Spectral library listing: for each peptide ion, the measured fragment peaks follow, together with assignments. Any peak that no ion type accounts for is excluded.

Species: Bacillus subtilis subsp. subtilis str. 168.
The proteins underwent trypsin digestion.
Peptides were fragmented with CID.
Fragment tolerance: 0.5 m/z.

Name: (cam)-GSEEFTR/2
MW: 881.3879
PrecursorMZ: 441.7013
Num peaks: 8
157.0 3 y1-H2O+
202.0 4 b2+
276.2 3 y2+
423.4 12 y3+
432.7 100 precursor-H2O++
460.3 3 b4+
552.3 10 y4+
681.4 23 y5+
Confidence: fairly confident

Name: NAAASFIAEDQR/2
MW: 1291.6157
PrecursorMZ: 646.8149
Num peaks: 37
257.1 15 b3+
303.2 23 y2+
328.2 17 b4+
415.1 15 b5+
418.3 33 y3+
544.4 15 b6-H2O+
547.3 55 y4+
548.3 14 y4+ isotope
554.4 12 y10++
562.3 22 b6+
618.3 100 y5+
619.3 21 y5+ isotope
638.0 91 precursor-H2O++
657.4 10 b7-H2O+
658.4 23 b7-NH3+
659.4 6 b7-NH3+ isotope
675.4 35 b7+
676.5 9 b7+ isotope
729.4 21 b8-NH3+
730.5 10 b8-NH3+ isotope
731.4 61 y6+
732.4 18 y6+ isotope
746.5 18 b8+
747.6 7 b8+ isotope
858.5 10 b9-NH3+
875.5 16 b9+
876.5 7 b9+ isotope
878.5 35 y7+
879.5 13 y7+ isotope
965.5 59 y8+
966.5 29 y8+ isotope
990.5 9 b10+
1036.6 38 y9+
1037.6 21 y9+ isotope
1107.7 17 y10+
1108.7 13 y10+ isotope
1118.6 6 b11+
Confidence: confident